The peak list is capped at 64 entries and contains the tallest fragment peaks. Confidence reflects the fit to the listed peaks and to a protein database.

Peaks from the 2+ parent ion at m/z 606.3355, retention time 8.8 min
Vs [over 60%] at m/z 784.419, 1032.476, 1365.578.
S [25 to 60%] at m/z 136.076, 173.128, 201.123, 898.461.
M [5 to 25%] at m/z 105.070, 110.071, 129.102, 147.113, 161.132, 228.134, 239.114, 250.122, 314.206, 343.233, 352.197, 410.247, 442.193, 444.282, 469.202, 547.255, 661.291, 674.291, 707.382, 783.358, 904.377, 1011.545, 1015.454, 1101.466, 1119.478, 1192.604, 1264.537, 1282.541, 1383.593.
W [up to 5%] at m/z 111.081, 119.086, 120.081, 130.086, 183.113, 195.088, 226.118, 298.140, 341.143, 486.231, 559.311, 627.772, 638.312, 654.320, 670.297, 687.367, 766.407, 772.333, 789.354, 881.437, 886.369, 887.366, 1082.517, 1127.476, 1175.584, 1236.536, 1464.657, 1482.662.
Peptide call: SLLNPQDTPVK
Confidence in the match: 0.99
Theoretical neutral mass: 1210.6558 Da | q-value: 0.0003 | Observed mass: 1210.656 Da | Residues the ladder does not order: S1-L2, P9-V10
Labelled peaks: y1-H2O (129.102); y1-NH3 (130.086); y1 (147.113); a2 (173.128); b2-H2O (183.113); b2 (201.123); b3 (314.206); int. PQD (341.143); y3 (343.233); int. PQDT (442.193); y4 (444.282); y5 (559.311); int. PQDTPV (638.312); y6 (687.367); y7-H2O (766.407); y7 (784.419); y8-NH3 (881.437); y8 (898.461); y9 (1011.545)

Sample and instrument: Proteolysis was carried out with trypsin. Instrument = Orbitrap Fusion Lumos.